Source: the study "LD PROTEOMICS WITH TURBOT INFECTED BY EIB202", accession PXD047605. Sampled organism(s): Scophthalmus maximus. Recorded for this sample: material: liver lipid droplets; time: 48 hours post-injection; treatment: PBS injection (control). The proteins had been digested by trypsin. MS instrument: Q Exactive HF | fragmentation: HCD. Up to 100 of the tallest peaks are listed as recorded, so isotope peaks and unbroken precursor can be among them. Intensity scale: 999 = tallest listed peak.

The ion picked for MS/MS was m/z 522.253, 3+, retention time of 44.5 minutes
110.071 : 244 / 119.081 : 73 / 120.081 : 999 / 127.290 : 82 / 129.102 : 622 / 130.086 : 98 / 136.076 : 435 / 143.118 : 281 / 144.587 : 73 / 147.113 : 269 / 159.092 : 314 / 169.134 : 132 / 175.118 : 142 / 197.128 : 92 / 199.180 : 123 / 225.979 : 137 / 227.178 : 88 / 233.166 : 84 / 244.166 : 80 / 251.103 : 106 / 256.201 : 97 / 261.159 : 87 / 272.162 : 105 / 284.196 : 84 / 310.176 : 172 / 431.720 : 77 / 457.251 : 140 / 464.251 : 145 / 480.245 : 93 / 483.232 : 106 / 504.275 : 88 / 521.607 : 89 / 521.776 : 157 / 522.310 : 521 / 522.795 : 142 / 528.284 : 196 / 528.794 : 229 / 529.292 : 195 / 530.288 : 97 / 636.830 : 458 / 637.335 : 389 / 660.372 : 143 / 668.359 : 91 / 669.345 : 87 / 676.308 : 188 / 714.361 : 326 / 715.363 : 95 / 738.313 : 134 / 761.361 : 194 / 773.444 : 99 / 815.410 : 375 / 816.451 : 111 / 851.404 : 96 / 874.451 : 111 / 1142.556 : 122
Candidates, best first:
#1 MYKEEGIWAFYK, 99%
Formula: C76H105N15O19S
Intensity explained: 39%
Bond coverage: 7 of 11
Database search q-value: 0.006
Order not fixed by the main ion series: M1-K3, E4-G6
Annotation: {"147.113": "y1", "310.176": "y2", "457.251": "y3", "528.284": "y4", "714.361": "y5", "1142.556": "y9", "738.313": "b6", "851.404": "b7", "129.102": "y1-H2O", "130.086": "y1-NH3", "120.081": "immonium F", "136.076": "immonium Y", "159.092": "immonium W", "715.363": "y5 isotope"}